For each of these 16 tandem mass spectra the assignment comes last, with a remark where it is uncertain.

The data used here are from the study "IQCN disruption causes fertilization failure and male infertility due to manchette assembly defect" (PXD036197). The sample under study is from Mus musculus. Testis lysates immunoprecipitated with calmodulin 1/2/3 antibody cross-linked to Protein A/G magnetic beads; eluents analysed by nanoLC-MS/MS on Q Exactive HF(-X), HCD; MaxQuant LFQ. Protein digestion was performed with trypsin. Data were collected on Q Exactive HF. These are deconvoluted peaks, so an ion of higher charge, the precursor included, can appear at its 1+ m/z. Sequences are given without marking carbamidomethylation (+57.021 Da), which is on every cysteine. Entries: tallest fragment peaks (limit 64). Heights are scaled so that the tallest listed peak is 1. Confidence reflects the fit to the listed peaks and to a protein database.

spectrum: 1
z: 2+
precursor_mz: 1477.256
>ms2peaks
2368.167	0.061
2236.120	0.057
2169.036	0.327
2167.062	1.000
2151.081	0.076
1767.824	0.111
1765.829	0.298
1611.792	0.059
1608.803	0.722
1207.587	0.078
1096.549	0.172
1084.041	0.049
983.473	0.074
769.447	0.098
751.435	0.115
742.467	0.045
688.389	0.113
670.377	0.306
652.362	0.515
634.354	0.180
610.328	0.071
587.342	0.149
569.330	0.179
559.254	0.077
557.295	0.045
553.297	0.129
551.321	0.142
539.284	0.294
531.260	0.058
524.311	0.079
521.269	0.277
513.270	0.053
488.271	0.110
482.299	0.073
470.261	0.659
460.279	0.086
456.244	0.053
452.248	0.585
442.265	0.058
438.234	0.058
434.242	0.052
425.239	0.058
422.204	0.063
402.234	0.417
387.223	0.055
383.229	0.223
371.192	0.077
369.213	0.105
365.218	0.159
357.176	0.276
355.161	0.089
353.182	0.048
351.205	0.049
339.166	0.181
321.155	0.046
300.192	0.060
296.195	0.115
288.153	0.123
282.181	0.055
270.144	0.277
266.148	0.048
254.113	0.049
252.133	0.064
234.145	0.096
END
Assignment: SLSSLVTVPSSTWPSQTVICNVAHPASK [probable]
Molecular formula: C129H209N35O42S
Cleavages seen: 12 of 27
Specificity: one end was not made by the enzyme
Peak labels:
m/z 234.145: y2
m/z 270.144: b3-H2O
m/z 282.181: int(SLV-H2O)
m/z 288.153: b3
m/z 300.192: int(SLV)
m/z 357.176: b4-H2O
m/z 371.192: int(VPSS)
m/z 387.223: int(SSLV)
m/z 402.234: y4
m/z 442.265: int(QTVI)
m/z 460.279: a5
m/z 470.261: b5-H2O
m/z 488.271: b5
m/z 539.284: y5
m/z 559.254: int(PSSTW)
m/z 569.330: b6-H2O
m/z 587.342: b6
m/z 610.328: y6
m/z 670.377: b7-H2O
m/z 688.389: b7
m/z 769.447: b8-H2O
m/z 983.473: y9
m/z 1084.041: y20++
m/z 1096.549: y10
m/z 1608.803: y15
m/z 2167.062: y20

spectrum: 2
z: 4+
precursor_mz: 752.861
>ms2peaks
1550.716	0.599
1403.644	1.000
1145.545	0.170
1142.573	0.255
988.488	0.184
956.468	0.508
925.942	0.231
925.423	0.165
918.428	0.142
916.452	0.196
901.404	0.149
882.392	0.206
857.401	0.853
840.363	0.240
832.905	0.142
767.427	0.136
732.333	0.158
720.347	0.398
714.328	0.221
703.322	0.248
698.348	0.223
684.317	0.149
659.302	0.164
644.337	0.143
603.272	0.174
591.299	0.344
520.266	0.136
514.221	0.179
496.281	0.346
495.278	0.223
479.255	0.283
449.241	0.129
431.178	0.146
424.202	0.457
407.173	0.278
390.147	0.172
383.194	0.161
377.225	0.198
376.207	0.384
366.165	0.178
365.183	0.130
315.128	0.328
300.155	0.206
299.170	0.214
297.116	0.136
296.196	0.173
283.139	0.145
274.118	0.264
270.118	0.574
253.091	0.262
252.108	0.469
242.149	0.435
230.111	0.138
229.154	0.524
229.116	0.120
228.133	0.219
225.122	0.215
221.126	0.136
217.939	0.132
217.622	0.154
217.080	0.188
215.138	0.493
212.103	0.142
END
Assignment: LTVDTDSWLQGEIFTCSVVHEALHNH [secure]
Molecular formula: C132H198N36O43S
Cleavages seen: 14 of 25
Specificity: one end was not made by the enzyme
Peak labels:
m/z 215.138: b2
m/z 217.080: int(DT)
m/z 242.149: int(LQ)
m/z 252.108: y2-H2O
m/z 253.091: y2-NH3
m/z 270.118: y2
m/z 274.118: int(SW)
m/z 296.196: b3-H2O
m/z 299.170: int(LQG)
m/z 300.155: int(GEI)
m/z 315.128: int(QGE)
m/z 390.147: y3-NH3
m/z 407.173: y3
m/z 431.178: int(VDTD)
m/z 520.266: y4
m/z 591.299: y5
m/z 703.322: y6-NH3
m/z 714.328: b7-H2O
m/z 720.347: y6
m/z 732.333: b7
m/z 840.363: y7-NH3
m/z 857.401: y7
m/z 918.428: b8
m/z 925.423: y16++
m/z 956.468: y8
m/z 1142.573: y10
m/z 1403.644: y12
m/z 1550.716: y13

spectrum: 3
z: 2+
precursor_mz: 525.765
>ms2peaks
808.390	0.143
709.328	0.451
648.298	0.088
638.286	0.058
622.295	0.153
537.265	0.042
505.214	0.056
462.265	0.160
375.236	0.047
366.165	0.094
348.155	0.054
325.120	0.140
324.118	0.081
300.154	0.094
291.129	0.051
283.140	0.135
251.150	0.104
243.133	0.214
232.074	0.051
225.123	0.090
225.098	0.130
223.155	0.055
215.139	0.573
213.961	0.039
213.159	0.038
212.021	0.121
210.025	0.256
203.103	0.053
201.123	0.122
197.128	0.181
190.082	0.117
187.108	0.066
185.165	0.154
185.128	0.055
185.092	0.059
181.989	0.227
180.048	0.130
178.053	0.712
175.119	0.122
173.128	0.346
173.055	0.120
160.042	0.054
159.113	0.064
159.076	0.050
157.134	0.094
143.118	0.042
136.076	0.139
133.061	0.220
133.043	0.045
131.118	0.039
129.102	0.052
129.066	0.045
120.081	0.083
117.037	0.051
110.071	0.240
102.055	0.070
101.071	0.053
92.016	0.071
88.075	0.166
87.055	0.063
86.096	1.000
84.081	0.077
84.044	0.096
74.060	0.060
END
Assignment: ELVSCSSLR [secure]
Molecular formula: C42H75N13O16S
Cleavages seen: 6 of 8
Species: Mus musculus
Peak labels:
m/z 84.044: imm(E-H2O)
m/z 86.096: imm(L/I)
m/z 102.055: a1
m/z 133.043: imm(C(cam))
m/z 175.119: y1
m/z 215.139: a2
m/z 225.123: b2-H2O
m/z 243.133: b2
m/z 375.236: y3
m/z 462.265: y4
m/z 622.295: y5
m/z 709.328: y6
m/z 808.390: y7

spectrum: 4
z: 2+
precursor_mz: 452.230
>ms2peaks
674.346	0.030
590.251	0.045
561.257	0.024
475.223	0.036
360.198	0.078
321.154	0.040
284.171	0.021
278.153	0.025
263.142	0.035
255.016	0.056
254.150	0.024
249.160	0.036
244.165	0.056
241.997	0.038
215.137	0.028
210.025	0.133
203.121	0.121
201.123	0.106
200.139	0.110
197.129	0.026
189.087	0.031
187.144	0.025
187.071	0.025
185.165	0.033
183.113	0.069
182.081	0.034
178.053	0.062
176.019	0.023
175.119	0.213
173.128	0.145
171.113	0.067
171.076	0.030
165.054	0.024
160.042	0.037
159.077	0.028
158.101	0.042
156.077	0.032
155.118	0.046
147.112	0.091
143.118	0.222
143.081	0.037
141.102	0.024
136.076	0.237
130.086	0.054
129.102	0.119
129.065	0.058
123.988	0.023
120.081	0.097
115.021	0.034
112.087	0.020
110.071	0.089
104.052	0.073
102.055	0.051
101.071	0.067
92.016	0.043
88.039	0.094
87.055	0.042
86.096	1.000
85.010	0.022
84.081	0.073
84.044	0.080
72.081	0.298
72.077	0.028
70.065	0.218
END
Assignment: LSIDDQGR [outside chance]; QTLEQER [outside chance]
The fragments do not clearly separate these candidates.
Peak labels (first sequence):
m/z 84.044: imm(Q-NH3)
m/z 86.096: imm(L/I)
m/z 88.039: imm(D)
m/z 101.071: imm(Q)
m/z 112.087: imm(R-NH3)
m/z 173.128: a2
m/z 175.119: y1
m/z 183.113: b2-H2O
m/z 201.123: b2
m/z 360.198: y3
m/z 475.223: y4
m/z 590.251: y5

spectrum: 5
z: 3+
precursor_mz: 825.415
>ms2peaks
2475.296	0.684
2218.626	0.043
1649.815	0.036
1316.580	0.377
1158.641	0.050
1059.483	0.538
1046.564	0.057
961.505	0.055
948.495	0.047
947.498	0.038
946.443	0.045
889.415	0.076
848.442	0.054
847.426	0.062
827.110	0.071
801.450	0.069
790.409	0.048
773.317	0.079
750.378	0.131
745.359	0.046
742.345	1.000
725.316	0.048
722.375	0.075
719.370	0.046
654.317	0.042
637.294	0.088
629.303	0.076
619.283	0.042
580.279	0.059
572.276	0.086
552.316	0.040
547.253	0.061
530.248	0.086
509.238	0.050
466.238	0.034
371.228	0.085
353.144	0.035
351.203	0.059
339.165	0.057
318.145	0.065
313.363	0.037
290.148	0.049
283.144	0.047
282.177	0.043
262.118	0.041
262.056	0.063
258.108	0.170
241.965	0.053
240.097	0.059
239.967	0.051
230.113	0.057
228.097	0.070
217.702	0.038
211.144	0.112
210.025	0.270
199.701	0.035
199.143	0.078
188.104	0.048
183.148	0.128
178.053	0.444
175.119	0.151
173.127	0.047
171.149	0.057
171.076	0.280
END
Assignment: VVPLP(ox)GPP(ox)GAAGLP(ox)GSP(ox)GFP(ox)GPQGDR [outside chance]
Peak labels:
m/z 171.149: a2
m/z 175.119: y1
m/z 199.143: b2
m/z 240.097: int(P(ox)GS-H2O)
m/z 258.108: int(P(ox)GS)
m/z 290.148: y2
m/z 318.145: int(P(ox)GF)
m/z 339.165: int(PP(ox)GA)
m/z 509.238: int(P(ox)GPP(ox)GA)
m/z 530.248: y10++
m/z 572.276: y5
m/z 629.303: y6
m/z 725.316: y7-NH3
m/z 742.345: y7
m/z 889.415: y8
m/z 946.443: y9
m/z 1059.483: y10
m/z 1158.641: b13
m/z 1316.580: y13

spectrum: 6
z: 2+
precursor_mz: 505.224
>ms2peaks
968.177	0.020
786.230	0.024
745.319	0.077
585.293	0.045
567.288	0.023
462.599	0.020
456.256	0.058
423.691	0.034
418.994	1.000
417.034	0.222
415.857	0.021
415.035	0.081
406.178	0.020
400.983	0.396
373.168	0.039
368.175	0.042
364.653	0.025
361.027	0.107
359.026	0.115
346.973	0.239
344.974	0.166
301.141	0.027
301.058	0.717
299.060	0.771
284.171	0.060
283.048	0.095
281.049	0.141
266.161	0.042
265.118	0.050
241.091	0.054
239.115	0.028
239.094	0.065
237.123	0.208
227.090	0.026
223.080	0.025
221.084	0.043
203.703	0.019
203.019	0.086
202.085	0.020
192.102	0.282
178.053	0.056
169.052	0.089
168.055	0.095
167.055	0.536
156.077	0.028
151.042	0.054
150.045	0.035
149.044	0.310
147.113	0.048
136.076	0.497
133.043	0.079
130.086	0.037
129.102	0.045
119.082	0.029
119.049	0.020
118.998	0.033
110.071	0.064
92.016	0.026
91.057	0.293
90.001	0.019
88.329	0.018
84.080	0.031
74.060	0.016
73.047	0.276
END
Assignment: YTCEATHK [probable]
Molecular formula: C42H64N12O15S
Cleavages seen: 6 of 7
Specificity: one end was not made by the enzyme
Peak labels:
m/z 74.060: imm(T)
m/z 84.080: imm(K-NH3)
m/z 110.071: imm(H)
m/z 129.102: y1-H2O
m/z 130.086: y1-NH3
m/z 133.043: imm(C(cam))
m/z 136.076: imm(Y)
m/z 147.113: y1
m/z 237.123: a2
m/z 265.118: b2
m/z 266.161: y2-H2O
m/z 284.171: y2
m/z 364.653: y6-NH3++
m/z 373.168: y6++
m/z 423.691: y7++
m/z 456.256: y4
m/z 567.288: y5-H2O
m/z 585.293: y5

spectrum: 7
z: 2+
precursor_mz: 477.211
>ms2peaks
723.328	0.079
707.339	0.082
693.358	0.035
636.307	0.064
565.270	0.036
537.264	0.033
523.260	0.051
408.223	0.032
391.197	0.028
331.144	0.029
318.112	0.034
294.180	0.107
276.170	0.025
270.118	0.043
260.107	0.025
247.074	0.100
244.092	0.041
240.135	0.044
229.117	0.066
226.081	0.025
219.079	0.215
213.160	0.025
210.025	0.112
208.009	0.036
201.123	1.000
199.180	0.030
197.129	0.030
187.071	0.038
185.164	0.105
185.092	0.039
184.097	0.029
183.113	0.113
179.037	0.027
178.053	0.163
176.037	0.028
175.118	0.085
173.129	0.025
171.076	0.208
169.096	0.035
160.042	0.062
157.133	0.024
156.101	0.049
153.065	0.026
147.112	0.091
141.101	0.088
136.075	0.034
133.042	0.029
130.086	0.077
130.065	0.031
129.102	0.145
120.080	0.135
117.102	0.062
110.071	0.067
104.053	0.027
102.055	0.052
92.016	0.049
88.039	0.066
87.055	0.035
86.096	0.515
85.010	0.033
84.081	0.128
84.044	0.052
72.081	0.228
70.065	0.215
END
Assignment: DMAAFNER [uncertain]
Peak labels:
m/z 84.044: imm(E-H2O)
m/z 87.055: imm(N)
m/z 88.039: a1
m/z 102.055: imm(E)
m/z 104.053: imm(M)
m/z 120.080: imm(F)
m/z 175.118: y1
m/z 219.079: a2
m/z 247.074: b2
m/z 318.112: b3
m/z 565.270: y4
m/z 636.307: y5
m/z 707.339: y6

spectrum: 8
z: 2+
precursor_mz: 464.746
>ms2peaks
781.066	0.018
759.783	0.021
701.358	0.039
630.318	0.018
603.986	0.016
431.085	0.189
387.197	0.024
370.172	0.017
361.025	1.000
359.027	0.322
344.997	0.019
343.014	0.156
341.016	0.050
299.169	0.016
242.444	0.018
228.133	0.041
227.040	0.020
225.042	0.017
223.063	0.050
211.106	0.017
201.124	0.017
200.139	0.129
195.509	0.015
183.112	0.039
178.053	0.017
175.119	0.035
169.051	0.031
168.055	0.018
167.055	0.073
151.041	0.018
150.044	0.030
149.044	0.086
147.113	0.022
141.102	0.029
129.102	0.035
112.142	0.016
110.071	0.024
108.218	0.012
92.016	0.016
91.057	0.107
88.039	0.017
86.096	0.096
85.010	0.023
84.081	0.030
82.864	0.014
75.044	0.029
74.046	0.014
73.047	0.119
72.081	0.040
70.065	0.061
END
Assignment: NLASGVPDR [outside chance]
Peak labels:
m/z 70.065: imm(P)
m/z 72.081: imm(V)
m/z 86.096: imm(L/I)
m/z 88.039: imm(D)
m/z 175.119: y1
m/z 200.139: a2
m/z 211.106: b2-NH3
m/z 228.133: b2
m/z 299.169: b3
m/z 370.172: y3-NH3
m/z 387.197: y3
m/z 630.318: y6
m/z 701.358: y7

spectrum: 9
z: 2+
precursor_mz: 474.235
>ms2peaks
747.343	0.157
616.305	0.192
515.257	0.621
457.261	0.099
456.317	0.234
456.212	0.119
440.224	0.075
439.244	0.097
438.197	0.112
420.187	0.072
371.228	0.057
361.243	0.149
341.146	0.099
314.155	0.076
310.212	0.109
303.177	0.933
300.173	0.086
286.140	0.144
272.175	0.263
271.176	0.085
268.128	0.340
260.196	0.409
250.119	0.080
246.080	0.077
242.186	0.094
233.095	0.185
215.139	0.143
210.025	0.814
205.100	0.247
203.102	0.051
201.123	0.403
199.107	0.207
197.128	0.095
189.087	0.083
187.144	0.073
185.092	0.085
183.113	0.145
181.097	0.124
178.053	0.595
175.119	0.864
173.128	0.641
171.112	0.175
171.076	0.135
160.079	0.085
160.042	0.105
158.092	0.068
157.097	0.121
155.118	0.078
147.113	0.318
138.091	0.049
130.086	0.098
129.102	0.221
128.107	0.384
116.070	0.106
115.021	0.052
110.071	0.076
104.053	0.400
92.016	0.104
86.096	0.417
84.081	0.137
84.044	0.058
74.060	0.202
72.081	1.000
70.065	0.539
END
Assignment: VTMTPDQR [secure]
Molecular formula: C38H66N12O14S
Cleavages seen: 5 of 7
Species: Mus musculus
Specificity: one end was not made by the enzyme
Peak labels:
m/z 70.065: imm(P)
m/z 72.081: imm(V)
m/z 74.060: imm(T)
m/z 84.044: imm(Q-NH3)
m/z 104.053: imm(M)
m/z 158.092: y1-NH3
m/z 171.112: int(TP-CO)
m/z 173.128: a2
m/z 175.119: y1
m/z 181.097: int(TP-H2O)
m/z 183.113: b2-H2O
m/z 199.107: int(TP)
m/z 201.123: b2
m/z 205.100: int(TM-CO)
m/z 233.095: int(TM)
m/z 303.177: y2
m/z 314.155: b3-H2O
m/z 341.146: int(PDQ)
m/z 515.257: y4
m/z 616.305: y5
m/z 747.343: y6

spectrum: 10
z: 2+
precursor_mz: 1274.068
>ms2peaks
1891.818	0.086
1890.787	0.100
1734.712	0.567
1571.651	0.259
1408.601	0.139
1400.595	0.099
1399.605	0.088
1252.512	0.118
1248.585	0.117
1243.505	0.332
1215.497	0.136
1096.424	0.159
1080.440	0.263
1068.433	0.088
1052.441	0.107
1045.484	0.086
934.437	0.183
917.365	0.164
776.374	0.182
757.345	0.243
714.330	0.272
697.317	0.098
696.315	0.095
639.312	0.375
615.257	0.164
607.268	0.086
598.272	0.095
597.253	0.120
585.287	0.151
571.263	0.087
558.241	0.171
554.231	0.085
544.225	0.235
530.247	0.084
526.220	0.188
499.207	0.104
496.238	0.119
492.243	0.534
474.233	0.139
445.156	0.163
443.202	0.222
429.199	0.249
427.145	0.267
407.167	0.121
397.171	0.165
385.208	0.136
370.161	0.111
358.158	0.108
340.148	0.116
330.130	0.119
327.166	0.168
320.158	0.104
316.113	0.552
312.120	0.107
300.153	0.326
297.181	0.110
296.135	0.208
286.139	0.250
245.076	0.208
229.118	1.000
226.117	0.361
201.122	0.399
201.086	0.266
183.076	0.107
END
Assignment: VEAEDLGVYYCWQGTHFPQTF [secure]
Molecular formula: C118H159N27O35S
Cleavages seen: 13 of 20
Species: Mus musculus
Specificity: one end was not made by the enzyme
Peak labels:
m/z 183.076: int(EA-H2O)
m/z 201.086: int(EA)
m/z 201.122: a2
m/z 226.117: int(PQ)
m/z 229.118: b2
m/z 245.076: int(ED)
m/z 286.139: int(DLG)
m/z 296.135: int(GTH)
m/z 300.153: b3
m/z 312.120: int(EAE-H2O)
m/z 316.113: int(AED)
m/z 320.158: int(GVY)
m/z 327.166: int(PQT)
m/z 330.130: int(EAE)
m/z 340.148: int(EDL-H2O)
m/z 358.158: int(EDL)
m/z 385.208: int(DLGV)
m/z 429.199: b4
m/z 443.202: int(GTHF)
m/z 445.156: int(EAED)
m/z 474.233: y4-H2O
m/z 492.243: y4
m/z 526.220: b5-H2O
m/z 544.225: b5
m/z 639.312: y5
m/z 696.315: b7-H2O
m/z 714.330: b7
m/z 776.374: y6
m/z 934.437: y8
m/z 1045.484: y9-NH3
m/z 1248.585: y10
m/z 1408.601: y11
m/z 1571.651: y12
m/z 1734.712: y13
m/z 1890.787: b16-H2O
m/z 1891.818: b16-NH3

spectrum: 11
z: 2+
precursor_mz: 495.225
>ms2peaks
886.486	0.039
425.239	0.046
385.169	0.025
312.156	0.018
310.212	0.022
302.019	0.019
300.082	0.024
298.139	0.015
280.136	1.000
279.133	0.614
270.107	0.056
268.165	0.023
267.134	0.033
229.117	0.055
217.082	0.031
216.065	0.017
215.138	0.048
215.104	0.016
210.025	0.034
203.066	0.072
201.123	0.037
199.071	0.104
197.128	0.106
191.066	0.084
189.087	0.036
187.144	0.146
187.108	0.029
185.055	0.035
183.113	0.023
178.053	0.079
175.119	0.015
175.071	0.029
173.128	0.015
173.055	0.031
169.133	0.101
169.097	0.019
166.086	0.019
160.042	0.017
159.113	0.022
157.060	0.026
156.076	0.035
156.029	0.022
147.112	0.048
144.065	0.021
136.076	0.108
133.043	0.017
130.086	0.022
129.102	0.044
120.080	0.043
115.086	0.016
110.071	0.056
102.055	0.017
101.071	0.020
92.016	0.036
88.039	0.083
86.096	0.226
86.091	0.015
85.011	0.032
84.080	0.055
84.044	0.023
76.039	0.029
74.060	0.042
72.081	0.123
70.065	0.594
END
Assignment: DTAPVLDSDG [uncertain]
Peak labels:
m/z 70.065: imm(P)
m/z 72.081: imm(V)
m/z 74.060: imm(T)
m/z 76.039: y1
m/z 86.096: imm(L/I)
m/z 88.039: a1
m/z 173.055: y2-H2O
m/z 189.087: a2
m/z 191.066: y2
m/z 199.071: b2-H2O
m/z 217.082: b2
m/z 268.165: int(APV)
m/z 270.107: b3-H2O
m/z 310.212: int(PVL)
m/z 385.169: b4
m/z 425.239: int(PVLD)

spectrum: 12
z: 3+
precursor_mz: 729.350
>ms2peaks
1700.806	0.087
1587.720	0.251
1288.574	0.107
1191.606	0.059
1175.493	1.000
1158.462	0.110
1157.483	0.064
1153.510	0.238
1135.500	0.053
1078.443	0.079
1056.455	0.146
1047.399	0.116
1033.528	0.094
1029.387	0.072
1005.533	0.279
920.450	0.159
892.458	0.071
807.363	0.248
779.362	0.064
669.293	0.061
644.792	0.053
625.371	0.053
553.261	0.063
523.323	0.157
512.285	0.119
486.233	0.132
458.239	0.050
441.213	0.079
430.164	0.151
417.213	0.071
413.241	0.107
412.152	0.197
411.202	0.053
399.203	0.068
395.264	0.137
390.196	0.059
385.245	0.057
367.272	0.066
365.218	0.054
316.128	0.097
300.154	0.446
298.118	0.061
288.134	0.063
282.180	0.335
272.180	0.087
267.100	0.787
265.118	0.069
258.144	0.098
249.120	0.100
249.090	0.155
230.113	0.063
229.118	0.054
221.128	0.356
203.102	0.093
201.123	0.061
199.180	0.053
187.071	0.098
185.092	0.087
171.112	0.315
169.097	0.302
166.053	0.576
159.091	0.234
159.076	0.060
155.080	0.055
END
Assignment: GLEWIGEIHPDSGTINYTPS [favoured]
Peak labels:
m/z 159.091: imm(W)
m/z 171.112: b2
m/z 185.092: y2-H2O
m/z 203.102: y2
m/z 300.154: b3
m/z 458.239: a4
m/z 486.233: b4
m/z 644.792: y12++
m/z 1288.574: y12
m/z 1587.720: y15
m/z 1700.806: y16

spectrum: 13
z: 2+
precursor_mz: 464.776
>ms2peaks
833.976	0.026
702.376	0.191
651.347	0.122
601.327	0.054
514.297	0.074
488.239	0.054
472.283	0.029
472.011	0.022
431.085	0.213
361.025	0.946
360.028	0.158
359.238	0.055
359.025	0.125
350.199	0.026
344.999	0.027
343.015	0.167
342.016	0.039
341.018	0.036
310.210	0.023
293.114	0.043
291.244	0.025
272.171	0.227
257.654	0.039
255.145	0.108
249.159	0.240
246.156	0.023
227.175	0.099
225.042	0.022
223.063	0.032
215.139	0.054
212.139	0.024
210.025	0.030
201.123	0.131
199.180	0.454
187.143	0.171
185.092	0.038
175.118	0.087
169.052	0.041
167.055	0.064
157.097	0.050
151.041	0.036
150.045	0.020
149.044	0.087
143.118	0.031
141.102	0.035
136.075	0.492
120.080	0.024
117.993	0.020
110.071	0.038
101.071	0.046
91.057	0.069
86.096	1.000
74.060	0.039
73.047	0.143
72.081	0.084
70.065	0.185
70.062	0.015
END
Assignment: LITLSEPR [favoured]
Peak labels:
m/z 70.065: imm(P)
m/z 74.060: imm(T)
m/z 86.096: imm(L/I)
m/z 175.118: y1
m/z 199.180: a2
m/z 227.175: b2
m/z 255.145: y2-NH3
m/z 272.171: y2
m/z 310.210: b3-H2O
m/z 601.327: y5
m/z 702.376: y6

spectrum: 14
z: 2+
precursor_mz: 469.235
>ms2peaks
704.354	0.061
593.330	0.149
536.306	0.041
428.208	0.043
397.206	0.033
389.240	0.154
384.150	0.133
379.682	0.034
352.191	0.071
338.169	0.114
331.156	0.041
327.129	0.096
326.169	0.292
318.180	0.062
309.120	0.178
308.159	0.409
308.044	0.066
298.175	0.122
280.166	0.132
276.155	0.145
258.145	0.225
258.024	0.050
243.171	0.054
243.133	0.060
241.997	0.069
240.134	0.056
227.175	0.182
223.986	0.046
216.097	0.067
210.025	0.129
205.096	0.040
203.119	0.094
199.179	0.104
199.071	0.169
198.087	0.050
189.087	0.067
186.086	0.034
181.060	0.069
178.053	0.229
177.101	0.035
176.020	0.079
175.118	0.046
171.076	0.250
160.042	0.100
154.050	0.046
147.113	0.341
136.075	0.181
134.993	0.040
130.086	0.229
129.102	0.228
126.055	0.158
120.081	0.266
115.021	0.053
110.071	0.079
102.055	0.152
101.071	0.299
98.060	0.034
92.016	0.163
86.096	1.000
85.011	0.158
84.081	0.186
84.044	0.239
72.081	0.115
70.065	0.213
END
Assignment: ESQGFLEK [secure]
Molecular formula: C41H64N10O15
Cleavages seen: 5 of 7
Species: Mus musculus
Specificity: one end was not made by the enzyme
Peak labels:
m/z 84.044: imm(E-H2O)
m/z 84.081: imm(K-NH3)
m/z 86.096: imm(L/I)
m/z 101.071: imm(Q)
m/z 102.055: a1
m/z 120.081: imm(F)
m/z 129.102: y1-H2O
m/z 130.086: y1-NH3
m/z 147.113: y1
m/z 189.087: a2
m/z 199.071: b2-H2O
m/z 258.145: y2-H2O
m/z 276.155: y2
m/z 318.180: int(GFL)
m/z 327.129: b3-H2O
m/z 352.191: y6-H2O++
m/z 384.150: b4-H2O
m/z 389.240: y3
m/z 536.306: y4
m/z 593.330: y5
m/z 704.354: y6-NH3

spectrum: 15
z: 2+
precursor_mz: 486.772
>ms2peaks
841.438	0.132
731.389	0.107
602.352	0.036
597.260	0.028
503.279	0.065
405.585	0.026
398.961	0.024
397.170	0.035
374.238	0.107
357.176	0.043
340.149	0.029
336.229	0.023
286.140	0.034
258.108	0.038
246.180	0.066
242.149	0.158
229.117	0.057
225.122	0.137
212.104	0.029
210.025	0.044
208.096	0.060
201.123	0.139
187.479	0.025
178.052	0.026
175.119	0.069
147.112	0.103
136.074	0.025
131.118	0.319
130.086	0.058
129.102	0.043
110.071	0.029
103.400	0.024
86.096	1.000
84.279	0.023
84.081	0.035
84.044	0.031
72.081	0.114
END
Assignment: LQEVEGAVK [secure]
Molecular formula: C42H73N11O15
Cleavages seen: 6 of 8
Species: Mus musculus
Peak labels:
m/z 72.081: imm(V)
m/z 84.044: imm(E-H2O)
m/z 84.081: imm(K-NH3)
m/z 86.096: imm(L/I)
m/z 129.102: y1-H2O
m/z 130.086: y1-NH3
m/z 147.112: y1
m/z 201.123: int(EV-CO)
m/z 225.122: b2-NH3
m/z 229.117: int(EV)
m/z 242.149: b2
m/z 246.180: y2
m/z 258.108: int(QE)
m/z 286.140: int(VEG)
m/z 357.176: int(QEV)
m/z 374.238: y4
m/z 503.279: y5
m/z 602.352: y6
m/z 731.389: y7
m/z 841.438: y8-H2O

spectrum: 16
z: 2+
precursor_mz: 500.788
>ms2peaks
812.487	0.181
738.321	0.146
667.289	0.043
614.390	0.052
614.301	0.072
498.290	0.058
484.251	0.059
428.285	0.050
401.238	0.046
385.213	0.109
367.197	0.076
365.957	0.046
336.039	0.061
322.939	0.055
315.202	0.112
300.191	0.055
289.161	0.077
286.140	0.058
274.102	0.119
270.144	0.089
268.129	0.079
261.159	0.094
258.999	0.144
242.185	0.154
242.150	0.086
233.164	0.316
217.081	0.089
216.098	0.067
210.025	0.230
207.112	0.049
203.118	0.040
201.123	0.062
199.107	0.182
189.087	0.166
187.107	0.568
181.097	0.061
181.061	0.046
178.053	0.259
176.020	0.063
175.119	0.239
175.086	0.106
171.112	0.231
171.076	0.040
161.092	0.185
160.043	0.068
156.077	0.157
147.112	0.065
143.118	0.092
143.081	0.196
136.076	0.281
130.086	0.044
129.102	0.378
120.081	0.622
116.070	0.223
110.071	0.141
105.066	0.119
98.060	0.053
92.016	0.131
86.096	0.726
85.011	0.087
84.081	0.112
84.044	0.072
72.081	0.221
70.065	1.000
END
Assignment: STPTSVIKPA [secure]
Molecular formula: C44H77N11O15
Cleavages seen: 6 of 9
Species: Mus musculus
Specificity: one end was not made by the enzyme
Peak labels:
m/z 70.065: imm(P)
m/z 72.081: imm(V)
m/z 84.081: imm(K-NH3)
m/z 86.096: imm(L/I)
m/z 161.092: a2
m/z 171.076: b2-H2O
m/z 187.107: y2
m/z 189.087: b2
m/z 268.129: b3-H2O
m/z 286.140: b3
m/z 300.191: int(SVI)
m/z 315.202: y3
m/z 401.238: int(TSVI)
m/z 428.285: y4
m/z 498.290: int(PTSVI)
m/z 614.390: y6
m/z 812.487: y8